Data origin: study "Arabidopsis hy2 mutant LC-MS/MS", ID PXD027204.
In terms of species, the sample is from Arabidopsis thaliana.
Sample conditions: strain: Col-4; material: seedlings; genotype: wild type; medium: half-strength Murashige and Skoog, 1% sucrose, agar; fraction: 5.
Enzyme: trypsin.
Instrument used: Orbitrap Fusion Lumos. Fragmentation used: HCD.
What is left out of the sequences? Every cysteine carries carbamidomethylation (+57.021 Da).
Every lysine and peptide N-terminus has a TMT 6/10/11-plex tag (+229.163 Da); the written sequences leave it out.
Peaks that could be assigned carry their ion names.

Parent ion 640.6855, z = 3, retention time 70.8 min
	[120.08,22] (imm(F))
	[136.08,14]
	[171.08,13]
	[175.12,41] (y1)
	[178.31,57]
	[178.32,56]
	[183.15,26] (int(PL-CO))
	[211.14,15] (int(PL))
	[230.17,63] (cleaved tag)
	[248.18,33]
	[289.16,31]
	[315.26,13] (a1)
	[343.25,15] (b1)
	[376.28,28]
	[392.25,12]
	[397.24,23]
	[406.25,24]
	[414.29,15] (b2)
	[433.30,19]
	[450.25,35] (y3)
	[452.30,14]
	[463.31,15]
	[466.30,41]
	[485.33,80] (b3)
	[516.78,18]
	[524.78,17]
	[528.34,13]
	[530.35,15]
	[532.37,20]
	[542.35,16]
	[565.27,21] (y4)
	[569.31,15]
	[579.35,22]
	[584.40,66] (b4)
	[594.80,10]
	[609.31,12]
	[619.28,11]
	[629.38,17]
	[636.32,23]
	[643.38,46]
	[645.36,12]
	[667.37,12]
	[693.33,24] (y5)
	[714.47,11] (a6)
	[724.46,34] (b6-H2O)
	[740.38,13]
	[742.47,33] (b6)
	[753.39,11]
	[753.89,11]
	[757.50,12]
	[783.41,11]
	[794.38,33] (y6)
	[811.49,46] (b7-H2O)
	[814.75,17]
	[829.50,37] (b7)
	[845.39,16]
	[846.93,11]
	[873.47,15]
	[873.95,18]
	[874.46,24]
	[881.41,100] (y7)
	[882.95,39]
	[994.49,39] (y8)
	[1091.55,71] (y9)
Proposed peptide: IAAVGTSPLSTQDQFR, 99%
Calculated monoisotopic mass: 1919.0315 Da
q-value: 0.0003
Measured neutral mass: 1919.035 Da
Order taken from the database: G5-T6, Q14-F15